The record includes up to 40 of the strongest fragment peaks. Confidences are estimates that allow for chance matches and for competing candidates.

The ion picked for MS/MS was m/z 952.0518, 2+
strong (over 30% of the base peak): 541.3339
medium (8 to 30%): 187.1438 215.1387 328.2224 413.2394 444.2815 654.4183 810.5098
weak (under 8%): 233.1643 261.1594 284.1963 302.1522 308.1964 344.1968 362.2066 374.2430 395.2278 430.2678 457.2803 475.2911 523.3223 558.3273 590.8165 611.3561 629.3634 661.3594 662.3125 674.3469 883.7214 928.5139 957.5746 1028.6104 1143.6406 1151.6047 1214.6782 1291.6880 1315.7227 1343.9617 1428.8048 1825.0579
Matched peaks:
- 444.28: y4+
- 541.33: y5+
- 654.42: y6+
- 810.51: y8+
- 957.57: y9+
- 1028.61: y10+
- 1143.64: y11+
- 1214.68: y12+
- 1315.72: y13+
- 1428.80: y14+
- 215.14: b2+
- 328.22: b3+
- 475.29: b4+
- 523.32: y5-H2O+
- 457.28: b4-H2O+
- 928.51: b9-H2O+
- 187.14: a2+
- 233.16: IF-CO internal
- 261.16: IF internal
- 308.20: IPP internal
- 344.20: FLT-H2O internal
- 362.21: FLT internal
- 374.24: IIF internal
- 395.23: PPIS internal
Call: TIIFLTADAFGVIPPISK, probability 0.99
Mods: none; Theoretical neutral mass: 1902.0866 Da; Mass error: +1.3 ppm; Matched intensity: 85%; Bonds covered: 12 of 17; Precursor neutral mass: 1902.089 Da; Cleavage: one end was not made by the enzyme

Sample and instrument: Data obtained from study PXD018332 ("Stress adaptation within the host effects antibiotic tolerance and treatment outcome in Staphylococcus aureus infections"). Biological source: Staphylococcus aureus. Recorded for this sample: extract: insoluble protein fraction, trypsin digest. Digestion of the proteins employed trypsin. Acquisition instrument: Q Exactive.